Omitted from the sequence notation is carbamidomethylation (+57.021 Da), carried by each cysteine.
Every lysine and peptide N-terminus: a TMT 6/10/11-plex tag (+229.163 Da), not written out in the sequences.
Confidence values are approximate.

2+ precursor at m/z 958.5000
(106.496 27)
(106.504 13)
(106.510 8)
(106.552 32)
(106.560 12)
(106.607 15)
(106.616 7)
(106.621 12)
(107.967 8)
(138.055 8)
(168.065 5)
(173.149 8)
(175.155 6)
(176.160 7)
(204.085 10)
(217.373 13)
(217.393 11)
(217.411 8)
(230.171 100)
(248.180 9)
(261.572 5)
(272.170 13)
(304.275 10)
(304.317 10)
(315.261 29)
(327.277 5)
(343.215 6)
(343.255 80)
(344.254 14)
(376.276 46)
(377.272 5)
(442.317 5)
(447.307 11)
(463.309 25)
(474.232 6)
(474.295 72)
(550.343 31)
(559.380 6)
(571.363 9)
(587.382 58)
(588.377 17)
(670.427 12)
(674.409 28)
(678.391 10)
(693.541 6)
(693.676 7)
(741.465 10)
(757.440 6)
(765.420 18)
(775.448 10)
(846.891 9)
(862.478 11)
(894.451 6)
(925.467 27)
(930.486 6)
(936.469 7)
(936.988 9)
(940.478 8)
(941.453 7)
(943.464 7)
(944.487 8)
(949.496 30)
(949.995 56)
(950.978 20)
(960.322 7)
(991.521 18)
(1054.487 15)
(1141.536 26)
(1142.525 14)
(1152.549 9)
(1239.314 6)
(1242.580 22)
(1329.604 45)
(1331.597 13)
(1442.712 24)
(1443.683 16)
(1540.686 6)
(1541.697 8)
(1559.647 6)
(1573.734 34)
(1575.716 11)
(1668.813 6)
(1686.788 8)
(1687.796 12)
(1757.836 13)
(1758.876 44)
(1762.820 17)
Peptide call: LMLSTSECSQSSK
Certainty: very strong
Share of listed intensity explained: 56%
Species: Rattus norvegicus
Precursor neutral mass: 1914.985 Da
Peak assignments:
intact tag	230.17
a_1+	315.26
b_1+	343.26
y_1+	376.28
y_2+	463.31
b_2+	474.30
y_3+	550.34
a_3+	559.38
b_3+	587.38
b_4+	674.41
y_4+	678.39
b_5-H2O+	757.44
y_5+	765.42
b_5+	775.45
b_6+	862.48
y_6+	925.47
precursor-H2O++	949.50
precursor-NH3++	950.00
b_7+	991.52
y_7+	1054.49
y_8+	1141.54
y_9+	1242.58
y_10+	1329.60
y_11+	1442.71
y_12+	1573.73

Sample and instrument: Material from Rattus norvegicus was analysed. Sample conditions: material: adenohypophysis; multiplexed conditions: negative control and GnRH (gonadorelin) treated. Protein cleavage by trypsin. For these measurements the instrument was Q Exactive HF and fragmentation was done by HCD.